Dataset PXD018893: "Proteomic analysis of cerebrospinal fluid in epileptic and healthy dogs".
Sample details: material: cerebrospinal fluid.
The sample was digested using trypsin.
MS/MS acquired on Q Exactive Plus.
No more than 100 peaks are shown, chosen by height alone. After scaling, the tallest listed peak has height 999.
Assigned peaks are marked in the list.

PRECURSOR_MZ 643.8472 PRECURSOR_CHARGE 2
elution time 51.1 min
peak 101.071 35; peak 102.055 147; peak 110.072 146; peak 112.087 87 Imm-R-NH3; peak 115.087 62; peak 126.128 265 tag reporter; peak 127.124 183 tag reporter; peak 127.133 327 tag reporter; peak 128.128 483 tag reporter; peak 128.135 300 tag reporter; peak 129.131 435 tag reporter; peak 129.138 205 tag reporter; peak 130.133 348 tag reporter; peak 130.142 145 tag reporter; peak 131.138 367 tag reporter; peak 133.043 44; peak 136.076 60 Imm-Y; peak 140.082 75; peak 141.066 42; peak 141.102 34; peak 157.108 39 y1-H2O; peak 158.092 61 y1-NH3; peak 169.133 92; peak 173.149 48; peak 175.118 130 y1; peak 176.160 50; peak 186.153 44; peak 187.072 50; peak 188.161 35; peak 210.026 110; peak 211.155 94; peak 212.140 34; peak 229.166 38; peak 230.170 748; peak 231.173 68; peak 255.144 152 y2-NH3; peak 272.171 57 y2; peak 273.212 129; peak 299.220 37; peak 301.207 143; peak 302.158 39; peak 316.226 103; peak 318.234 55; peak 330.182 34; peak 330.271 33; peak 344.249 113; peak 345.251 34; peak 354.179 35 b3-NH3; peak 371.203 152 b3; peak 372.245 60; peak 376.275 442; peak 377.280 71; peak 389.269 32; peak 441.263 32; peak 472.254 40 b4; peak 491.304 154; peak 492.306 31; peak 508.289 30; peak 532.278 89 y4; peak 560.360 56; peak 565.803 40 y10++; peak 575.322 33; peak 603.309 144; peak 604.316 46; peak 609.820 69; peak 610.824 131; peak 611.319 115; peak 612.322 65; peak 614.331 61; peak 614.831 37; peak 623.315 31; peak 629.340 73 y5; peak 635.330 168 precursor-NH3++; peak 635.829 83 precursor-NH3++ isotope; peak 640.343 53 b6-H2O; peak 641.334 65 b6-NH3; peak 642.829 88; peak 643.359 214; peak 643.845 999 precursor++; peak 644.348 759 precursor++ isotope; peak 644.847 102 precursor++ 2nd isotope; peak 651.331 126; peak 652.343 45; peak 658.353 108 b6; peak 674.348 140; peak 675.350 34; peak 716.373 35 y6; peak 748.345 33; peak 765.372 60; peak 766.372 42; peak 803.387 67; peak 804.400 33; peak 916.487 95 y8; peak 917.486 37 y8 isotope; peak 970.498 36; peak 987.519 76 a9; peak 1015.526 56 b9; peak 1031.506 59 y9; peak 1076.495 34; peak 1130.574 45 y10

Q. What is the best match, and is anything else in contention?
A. RVDTVSPPYPR
How sure: 99%
Could also be: none in contention

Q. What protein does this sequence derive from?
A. Vitronectin (VTN, A0A8C0T6T8), residues 445 to 455.